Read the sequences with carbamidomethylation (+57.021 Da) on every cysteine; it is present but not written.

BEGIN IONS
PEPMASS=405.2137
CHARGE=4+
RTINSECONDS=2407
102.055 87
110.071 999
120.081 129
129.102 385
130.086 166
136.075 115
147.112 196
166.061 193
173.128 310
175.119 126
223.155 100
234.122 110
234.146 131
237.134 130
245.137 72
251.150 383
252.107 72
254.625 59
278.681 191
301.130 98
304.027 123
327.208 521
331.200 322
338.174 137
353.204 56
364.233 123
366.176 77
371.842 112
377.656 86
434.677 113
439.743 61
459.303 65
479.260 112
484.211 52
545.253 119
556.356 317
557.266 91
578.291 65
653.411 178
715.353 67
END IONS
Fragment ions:
immonium E: 102.055
immonium H: 110.071
y(1): 175.119
a(2): 223.155
b(2): 251.150
y(5) 2+: 278.681
y(6) 2+: 327.208
b(3): 364.233
internal HID: 366.176
y(8)-H2O 2+: 439.743
y(4): 459.303
b(4): 479.260
y(5): 556.356
y(6): 653.411
Interpretation: IHIDENENPPKGVR
Probability: 99%
Modified residues: none
Molecular formula: C69H112N22O23
Calculated monoisotopic mass: 1616.8271 Da
Bond coverage: 7 of 13
Residues whose order the peaks leave open: I1-H2, E5-N8, K11-V13

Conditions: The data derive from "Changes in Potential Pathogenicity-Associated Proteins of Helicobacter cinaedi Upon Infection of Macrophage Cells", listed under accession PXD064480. Sample: Helicobacter cinaedi CCUG 18818 = ATCC BAA-847. Recorded for this sample: strain: ATCC BAA-847. The sample was digested using trypsin. Run on Q Exactive HF.